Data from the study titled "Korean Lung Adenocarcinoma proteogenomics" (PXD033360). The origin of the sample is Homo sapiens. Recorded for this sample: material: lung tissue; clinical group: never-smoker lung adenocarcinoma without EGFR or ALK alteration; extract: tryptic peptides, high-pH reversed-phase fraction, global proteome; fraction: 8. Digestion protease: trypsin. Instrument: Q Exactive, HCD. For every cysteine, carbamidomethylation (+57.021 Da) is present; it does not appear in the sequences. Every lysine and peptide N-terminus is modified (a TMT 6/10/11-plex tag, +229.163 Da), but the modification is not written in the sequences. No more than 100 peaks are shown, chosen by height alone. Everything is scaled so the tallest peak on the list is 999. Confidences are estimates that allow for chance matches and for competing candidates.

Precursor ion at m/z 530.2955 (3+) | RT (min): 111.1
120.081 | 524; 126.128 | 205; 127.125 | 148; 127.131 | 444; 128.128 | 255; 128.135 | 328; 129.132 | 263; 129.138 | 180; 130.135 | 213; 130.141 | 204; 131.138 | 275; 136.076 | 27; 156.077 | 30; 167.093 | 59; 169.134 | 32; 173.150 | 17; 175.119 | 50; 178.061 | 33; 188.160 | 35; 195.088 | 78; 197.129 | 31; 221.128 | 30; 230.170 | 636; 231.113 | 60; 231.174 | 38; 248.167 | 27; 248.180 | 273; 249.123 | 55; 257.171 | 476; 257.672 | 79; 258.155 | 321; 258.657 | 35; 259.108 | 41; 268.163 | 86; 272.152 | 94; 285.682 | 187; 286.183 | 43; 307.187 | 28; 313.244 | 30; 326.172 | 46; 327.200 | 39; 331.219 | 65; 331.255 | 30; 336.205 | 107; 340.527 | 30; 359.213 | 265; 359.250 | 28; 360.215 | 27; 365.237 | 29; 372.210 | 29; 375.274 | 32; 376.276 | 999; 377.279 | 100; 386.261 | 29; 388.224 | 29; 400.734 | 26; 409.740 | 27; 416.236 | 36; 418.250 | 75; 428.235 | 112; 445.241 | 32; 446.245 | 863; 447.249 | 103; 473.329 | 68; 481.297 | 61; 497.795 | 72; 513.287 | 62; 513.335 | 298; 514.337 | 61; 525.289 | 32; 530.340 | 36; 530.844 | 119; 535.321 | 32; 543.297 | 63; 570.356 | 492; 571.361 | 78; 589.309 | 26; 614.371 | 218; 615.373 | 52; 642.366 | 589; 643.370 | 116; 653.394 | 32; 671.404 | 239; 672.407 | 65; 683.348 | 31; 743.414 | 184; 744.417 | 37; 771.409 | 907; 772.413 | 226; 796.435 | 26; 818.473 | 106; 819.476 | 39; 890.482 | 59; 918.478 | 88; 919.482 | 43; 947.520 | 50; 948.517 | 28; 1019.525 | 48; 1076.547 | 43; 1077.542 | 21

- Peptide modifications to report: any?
  The answer is no.

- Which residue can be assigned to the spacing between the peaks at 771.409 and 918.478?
  Between the peaks lies a gap of 147.069, matching phenylalanine (F), for which the residue mass is 147.068.

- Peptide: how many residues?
  A total of 10 residues.

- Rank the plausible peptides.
  ESPVEFTGHK
Posterior probability: 0.99
Alternative assignments: none

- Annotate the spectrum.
  immonium F at 120.081, reporter at 126.128, reporter at 127.125, reporter at 127.131, reporter at 128.128, reporter at 128.135, reporter at 129.132, reporter at 129.138, reporter at 130.135, reporter at 130.141, reporter at 131.138, GH-CO internal at 167.093, PV-CO internal at 169.134, GH internal at 195.088, PV internal at 197.129, FT-CO internal at 221.128, whole tag at 230.170, FT-H2O internal at 231.113, whole tag+i at 231.174, FT internal at 249.123, y2(2+) at 257.171, y2(2+)+i at 257.672, y3(2+) at 285.682, y3(2+)+i at 286.183, PVE internal at 326.172, y4-H2O(2+) at 327.200, a1 at 331.219, y4(2+) at 336.205, b1 at 359.213, y1-NH3 at 359.250, b1+i at 360.215, y1 at 376.276, y1+i at 377.279, y5-H2O(2+) at 400.734, y5(2+) at 409.740, a2 at 418.250, b2-H2O at 428.235, b2 at 446.245, b2+i at 447.249, y2 at 513.335, y2+i at 514.337, b3-H2O at 525.289, b3 at 543.297, y3 at 570.356, y3+i at 571.361, a4 at 614.371, a4+i at 615.373, b4 at 642.366, b4+i at 643.370, y4-H2O at 653.394, y4 at 671.404, y4+i at 672.407, a5 at 743.414, a5+i at 744.417, b5 at 771.409, b5+i at 772.413, y5 at 818.473, y5+i at 819.476, a6 at 890.482, b6 at 918.478, b6+i at 919.482, y6 at 947.520, y6+i at 948.517, b7 at 1019.525, b8 at 1076.547, b8+i at 1077.542